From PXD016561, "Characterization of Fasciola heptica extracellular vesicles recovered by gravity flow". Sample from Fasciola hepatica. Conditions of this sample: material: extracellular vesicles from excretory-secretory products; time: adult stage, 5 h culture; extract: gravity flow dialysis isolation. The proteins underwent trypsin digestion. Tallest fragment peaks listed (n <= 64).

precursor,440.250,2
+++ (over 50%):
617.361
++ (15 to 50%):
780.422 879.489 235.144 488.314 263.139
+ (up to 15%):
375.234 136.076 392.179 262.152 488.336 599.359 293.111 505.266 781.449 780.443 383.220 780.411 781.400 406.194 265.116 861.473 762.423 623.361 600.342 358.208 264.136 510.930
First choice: VYELLSR
Assignment confidence: 0.99
Modifications: none; Formula: C40H66N10O12; Monoisotopic mass: 878.4862 Da; Bonds covered: 5 of 6; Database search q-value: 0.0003; Taxon: Fasciola hepatica; Residues the ladder does not order: S6-R7
Annotation: 262.152: y2; 375.234: y3; 488.314: y4; 617.361: y5; 780.422: y6; 263.139: b2; 392.179: b3; 505.266: b4; 358.208: y3-NH3; 599.359: y5-H2O; 762.423: y6-H2O; 600.342: b5-H2O; 235.144: a2; 879.489: prec; 265.116: internal YE-CO; 293.111: internal YE; 406.194: internal YEL; 136.076: immonium Y